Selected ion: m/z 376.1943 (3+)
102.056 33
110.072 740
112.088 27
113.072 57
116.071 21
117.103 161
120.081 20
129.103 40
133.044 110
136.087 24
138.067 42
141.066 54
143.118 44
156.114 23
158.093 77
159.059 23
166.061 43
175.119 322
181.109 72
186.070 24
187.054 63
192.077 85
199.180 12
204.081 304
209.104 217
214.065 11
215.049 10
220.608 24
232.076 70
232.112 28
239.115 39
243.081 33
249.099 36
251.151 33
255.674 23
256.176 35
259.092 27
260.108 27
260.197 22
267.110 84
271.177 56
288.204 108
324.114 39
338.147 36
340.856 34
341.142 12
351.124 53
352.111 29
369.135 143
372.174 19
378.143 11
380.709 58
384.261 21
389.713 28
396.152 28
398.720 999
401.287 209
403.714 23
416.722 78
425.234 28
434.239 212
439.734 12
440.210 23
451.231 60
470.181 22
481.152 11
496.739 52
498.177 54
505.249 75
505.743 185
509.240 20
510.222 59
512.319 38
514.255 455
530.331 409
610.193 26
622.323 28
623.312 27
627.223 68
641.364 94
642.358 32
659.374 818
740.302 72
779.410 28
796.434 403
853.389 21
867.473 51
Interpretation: VC(+57.02)AHEELLR - confident
Molecular formula: C47H79N15O15S
Backbone bonds with an ion: 8 of 8
Termini: one end was not made by the enzyme
Order taken from the database: none
Fragment ions:
immonium E 102.056
immonium H 110.072
immonium R-NH3 112.088
immonium C(cam) 133.044
y1-NH3 158.093
y1 175.119
AH-CO internal 181.109
C(+57.02)A-CO internal 204.081
AH internal 209.104
C(+57.02)A internal 232.076
a2 232.112
HE-CO internal 239.115
HE-H2O internal 249.099
EE internal 259.092
b2 260.108
HE internal 267.110
y2-NH3 271.177
y2 288.204
AHE internal 338.147
C(+57.02)AH internal 369.135
EEL internal 372.174
HEE-H2O internal 378.143
y3-NH3 384.261
y6-H2O 2+ 389.713
HEE internal 396.152
y6 2+ 398.720
y3 401.287
y7-H2O 2+ 425.234
y7 2+ 434.239
C(+57.02)AHE internal 498.177
y8-H2O 2+ 505.249
y8-NH3 2+ 505.743
HEEL internal 509.240
y4-H2O 512.319
y8 2+ 514.255
y4 530.331
y5-H2O 641.364
y5 659.374
y6-NH3 779.410
y6 796.434
y7 867.473

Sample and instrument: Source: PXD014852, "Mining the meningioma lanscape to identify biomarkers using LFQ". Source organism: Homo sapiens. Recorded for this sample: material: brain tumor tissue; clinical group: meningioma. Protease: trypsin. Acquisition details: instrument Q Exactive, fragmentation HCD.